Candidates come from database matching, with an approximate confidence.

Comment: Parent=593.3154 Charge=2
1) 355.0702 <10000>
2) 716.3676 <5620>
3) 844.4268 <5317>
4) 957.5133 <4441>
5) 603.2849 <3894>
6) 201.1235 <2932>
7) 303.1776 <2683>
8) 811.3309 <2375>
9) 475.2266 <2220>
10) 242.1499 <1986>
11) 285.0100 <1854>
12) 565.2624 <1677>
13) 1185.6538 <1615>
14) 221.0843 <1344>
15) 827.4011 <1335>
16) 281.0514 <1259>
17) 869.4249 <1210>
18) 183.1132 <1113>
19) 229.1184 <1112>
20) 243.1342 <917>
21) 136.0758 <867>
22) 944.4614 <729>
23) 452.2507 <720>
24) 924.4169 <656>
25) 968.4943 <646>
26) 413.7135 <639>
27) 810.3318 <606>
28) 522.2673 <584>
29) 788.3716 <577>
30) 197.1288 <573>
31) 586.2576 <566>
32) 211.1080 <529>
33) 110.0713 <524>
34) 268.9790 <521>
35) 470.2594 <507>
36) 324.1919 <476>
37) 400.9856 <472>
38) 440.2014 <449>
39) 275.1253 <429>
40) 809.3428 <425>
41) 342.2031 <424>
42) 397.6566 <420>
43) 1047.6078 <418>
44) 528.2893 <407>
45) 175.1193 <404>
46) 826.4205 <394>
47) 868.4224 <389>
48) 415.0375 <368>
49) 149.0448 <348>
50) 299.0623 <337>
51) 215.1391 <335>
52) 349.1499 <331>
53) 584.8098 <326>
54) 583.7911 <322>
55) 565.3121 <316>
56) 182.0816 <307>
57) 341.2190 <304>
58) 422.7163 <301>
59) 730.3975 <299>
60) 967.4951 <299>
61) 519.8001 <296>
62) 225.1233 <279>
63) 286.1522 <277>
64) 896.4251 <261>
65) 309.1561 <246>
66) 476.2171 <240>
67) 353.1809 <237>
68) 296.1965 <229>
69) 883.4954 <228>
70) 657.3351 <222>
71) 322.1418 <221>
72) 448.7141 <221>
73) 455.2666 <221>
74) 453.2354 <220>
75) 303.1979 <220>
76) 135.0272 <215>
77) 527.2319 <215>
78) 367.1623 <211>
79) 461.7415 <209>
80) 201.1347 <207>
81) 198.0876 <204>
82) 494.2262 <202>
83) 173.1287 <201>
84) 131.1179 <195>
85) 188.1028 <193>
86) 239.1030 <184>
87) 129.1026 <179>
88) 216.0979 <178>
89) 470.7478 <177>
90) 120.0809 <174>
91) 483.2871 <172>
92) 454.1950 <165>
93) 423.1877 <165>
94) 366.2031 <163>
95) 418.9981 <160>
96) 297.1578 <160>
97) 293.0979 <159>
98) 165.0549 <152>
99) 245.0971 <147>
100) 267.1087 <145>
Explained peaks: 175.1193 is y_1 | 303.1776 is y_2 | 475.2266 is y_4 | 603.2849 is y_5 | 716.3676 is y_6 | 844.4268 is y_7 | 422.7163 is y_7++ | 957.5133 is y_8 | 229.1184 is b_2 | 342.2031 is b_3 | 470.2594 is b_4 | 286.1522 is y_2-NH3 | 586.2576 is y_5-NH3 | 826.4205 is y_7-H2O | 827.4011 is y_7-NH3 | 413.7135 is y_7-H2O++ | 470.7478 is y_8-NH3++ | 211.1080 is b_2-H2O | 324.1919 is b_3-H2O | 452.2507 is b_4-H2O | 453.2354 is b_4-NH3 | 201.1235 is a_2 | 242.1499 is IQ internal | 341.2190 is VIQ internal
Peptide candidates: {"EVIQLQGDQR": "99%"}
PTMs: none
Error: +1.1 ppm
Intensity explained: 46%
Measured neutral mass: 1184.616 Da
Order taken from the database: E1-V2, G7-D8

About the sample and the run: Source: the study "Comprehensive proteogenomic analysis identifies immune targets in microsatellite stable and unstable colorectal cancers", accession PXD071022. Sample source (organism): Homo sapiens. The workflow contained no protease digestion step. Spectra from Orbitrap Ascend.